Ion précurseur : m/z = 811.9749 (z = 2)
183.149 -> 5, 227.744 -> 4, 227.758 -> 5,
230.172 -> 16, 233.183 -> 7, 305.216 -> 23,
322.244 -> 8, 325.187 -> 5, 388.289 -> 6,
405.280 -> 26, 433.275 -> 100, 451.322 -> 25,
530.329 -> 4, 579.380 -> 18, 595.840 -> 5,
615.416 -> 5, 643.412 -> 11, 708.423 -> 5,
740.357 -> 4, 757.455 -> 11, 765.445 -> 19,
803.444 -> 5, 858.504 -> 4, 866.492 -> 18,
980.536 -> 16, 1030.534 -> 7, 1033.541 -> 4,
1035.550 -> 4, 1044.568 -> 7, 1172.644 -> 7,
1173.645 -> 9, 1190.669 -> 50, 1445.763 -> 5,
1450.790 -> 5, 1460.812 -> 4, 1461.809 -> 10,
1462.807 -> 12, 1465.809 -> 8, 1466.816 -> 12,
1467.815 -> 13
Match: [TMTpro]-QPLNTGEQK[TMTpro] 99%
Monoisotopic mass: 1621.9285 Da; Share of listed intensity explained: 70%; Bond coverage: 8 of 8; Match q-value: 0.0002; Protein: Ubiquitin carboxyl-terminal hydrolase 34 (USP34, Q70CQ2); Position in protein: 1969-1977; Neutral mass: 1621.935 Da
What each peak is: 305.216 = tag ion, 325.187 = int. PLN, 405.280 = a1, 433.275 = b1, 451.322 = y1, 530.329 = b2, 579.380 = y2, 595.840 = y8^2+, 615.416 = a3, 643.412 = b3, 708.423 = y3, 757.455 = b4, 765.445 = y4, 858.504 = b5, 866.492 = y5, 980.536 = y6, 1044.568 = b7, 1173.645 = y8-NH3, 1190.669 = y8

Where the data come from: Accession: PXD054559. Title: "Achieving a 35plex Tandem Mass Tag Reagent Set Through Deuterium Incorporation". Taxon: Homo sapiens. The sample: material: cells. Peptides were generated by digestion with trypsin. The technique used to fragment the peptides was HCD.